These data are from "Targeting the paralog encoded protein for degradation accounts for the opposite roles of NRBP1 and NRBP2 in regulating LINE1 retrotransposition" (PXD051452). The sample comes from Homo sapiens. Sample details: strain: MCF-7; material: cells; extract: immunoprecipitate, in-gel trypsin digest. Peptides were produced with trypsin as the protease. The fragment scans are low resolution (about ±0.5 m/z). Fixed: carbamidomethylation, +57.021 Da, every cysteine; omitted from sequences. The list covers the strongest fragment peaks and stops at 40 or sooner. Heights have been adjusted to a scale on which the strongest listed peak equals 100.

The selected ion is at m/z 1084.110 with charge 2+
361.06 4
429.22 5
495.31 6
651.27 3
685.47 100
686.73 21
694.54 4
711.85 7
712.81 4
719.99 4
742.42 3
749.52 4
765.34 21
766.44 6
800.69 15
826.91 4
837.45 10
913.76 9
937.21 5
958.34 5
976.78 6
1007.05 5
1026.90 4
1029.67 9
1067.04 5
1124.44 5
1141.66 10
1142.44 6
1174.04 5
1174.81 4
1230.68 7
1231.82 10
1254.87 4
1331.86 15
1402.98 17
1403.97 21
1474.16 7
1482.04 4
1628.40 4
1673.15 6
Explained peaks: 361.06 y3, 685.47 y6, 800.69 y7, 913.76 y8, 1026.90 y9, 1230.68 y11, 1331.86 y12, 1402.98 y13, 1673.15 y16, 837.45 y16²⁺, 958.34 y18²⁺, 495.31 b4, 694.54 b6, 765.34 b7, 1141.66 b11, 1254.87 b12, 976.78 b10-H2O, 766.44 b7+i
Proposed peptide: (+26.02)-LLLEAQAATGFLLDPVKGER
Chance of being right: 0.85
Matched intensity: 63%
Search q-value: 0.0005
Protein match: Plectin (PLEC, Q15149)
Location: 3859-3878
Taxon: Homo sapiens
Residues whose order the peaks leave open: L1-L2, L3-E4, A5-Q6, G10-F11, P15-K17, G18-R20